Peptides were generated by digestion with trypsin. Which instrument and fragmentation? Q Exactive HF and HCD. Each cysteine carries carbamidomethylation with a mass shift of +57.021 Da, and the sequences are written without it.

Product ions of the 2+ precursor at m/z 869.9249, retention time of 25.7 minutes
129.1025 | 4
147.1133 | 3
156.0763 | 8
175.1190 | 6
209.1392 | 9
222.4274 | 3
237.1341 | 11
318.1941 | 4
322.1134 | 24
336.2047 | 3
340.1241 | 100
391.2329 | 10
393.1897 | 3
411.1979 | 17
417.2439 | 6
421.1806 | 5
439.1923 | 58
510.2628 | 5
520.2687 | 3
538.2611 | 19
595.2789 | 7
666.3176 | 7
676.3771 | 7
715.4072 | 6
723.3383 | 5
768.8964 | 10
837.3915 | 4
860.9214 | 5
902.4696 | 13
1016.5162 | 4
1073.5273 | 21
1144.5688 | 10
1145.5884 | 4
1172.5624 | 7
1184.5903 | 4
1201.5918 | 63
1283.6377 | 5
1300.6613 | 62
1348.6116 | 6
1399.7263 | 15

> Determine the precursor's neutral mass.
1737.835 Da, i.e. (m/z − 1.00728) × 2.

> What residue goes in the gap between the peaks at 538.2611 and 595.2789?
The gap equals 57.0178 and corresponds to glycine (G), which has a residue mass of 57.0215.

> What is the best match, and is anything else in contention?
SDHVVGAGNPEREPFK, 99%

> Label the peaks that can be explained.
147.1133  y1
391.2329  y3
520.2687  y4
676.3771  y5
902.4696  y7
1016.5162  y8
1073.5273  y9
1144.5688  y10
1201.5918  y11
1300.6613  y12
1399.7263  y13
768.8964  y14 2+
340.1241  b3
439.1923  b4
538.2611  b5
595.2789  b6
666.3176  b7
723.3383  b8
1348.6116  b13
129.1025  y1-H2O
1283.6377  y12-NH3
322.1134  b3-H2O
421.1806  b4-H2O
411.1979  a4
510.2628  a5
860.9214  prec-H2O 2+
209.1392  HV-CO internal
237.1341  HV internal
336.2047  HVV internal